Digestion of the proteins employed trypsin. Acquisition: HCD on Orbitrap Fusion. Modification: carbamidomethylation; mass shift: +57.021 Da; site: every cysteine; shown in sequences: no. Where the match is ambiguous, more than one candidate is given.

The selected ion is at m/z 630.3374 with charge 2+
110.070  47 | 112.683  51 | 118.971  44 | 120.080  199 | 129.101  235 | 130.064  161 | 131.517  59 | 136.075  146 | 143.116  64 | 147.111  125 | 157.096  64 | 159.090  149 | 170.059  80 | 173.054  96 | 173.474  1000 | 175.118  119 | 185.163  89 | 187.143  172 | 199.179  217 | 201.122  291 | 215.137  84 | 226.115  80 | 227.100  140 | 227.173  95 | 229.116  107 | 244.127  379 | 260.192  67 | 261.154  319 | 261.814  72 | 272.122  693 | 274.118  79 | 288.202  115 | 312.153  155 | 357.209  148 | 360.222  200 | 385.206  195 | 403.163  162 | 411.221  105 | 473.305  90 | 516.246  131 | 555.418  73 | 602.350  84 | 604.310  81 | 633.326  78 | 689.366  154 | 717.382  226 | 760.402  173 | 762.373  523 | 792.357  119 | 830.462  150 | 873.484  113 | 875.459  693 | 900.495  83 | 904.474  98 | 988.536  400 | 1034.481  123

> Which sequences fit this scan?
N(deam)GVILCELVNK (very high)

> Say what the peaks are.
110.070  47 n/a | 112.683  51 n/a | 118.971  44 n/a | 120.080  199 n/a | 129.101  235 y1-H2O | 130.064  161 n/a | 131.517  59 n/a | 136.075  146 n/a | 143.116  64 n/a | 147.111  125 y1 | 157.096  64 n/a | 159.090  149 n/a | 170.059  80 n/a | 173.054  96 b2 | 173.474  1000 n/a | 175.118  119 n/a | 185.163  89 n/a | 187.143  172 n/a | 199.179  217 n/a | 201.122  291 n/a | 215.137  84 n/a | 226.115  80 n/a | 227.100  140 n/a | 227.173  95 n/a | 229.116  107 n/a | 244.127  379 a3 | 260.192  67 n/a | 261.154  319 y2 | 261.814  72 n/a | 272.122  693 b3 | 274.118  79 n/a | 288.202  115 n/a | 312.153  155 n/a | 357.209  148 a4 | 360.222  200 y3 | 385.206  195 b4 | 403.163  162 int. LCE | 411.221  105 n/a | 473.305  90 y4 | 516.246  131 int. ILCE | 555.418  73 n/a | 602.350  84 y5 | 604.310  81 n/a | 633.326  78 n/a | 689.366  154 n/a | 717.382  226 n/a | 760.402  173 n/a | 762.373  523 y6 | 792.357  119 n/a | 830.462  150 n/a | 873.484  113 n/a | 875.459  693 y7 | 900.495  83 n/a | 904.474  98 n/a | 988.536  400 y8 | 1034.481  123 n/a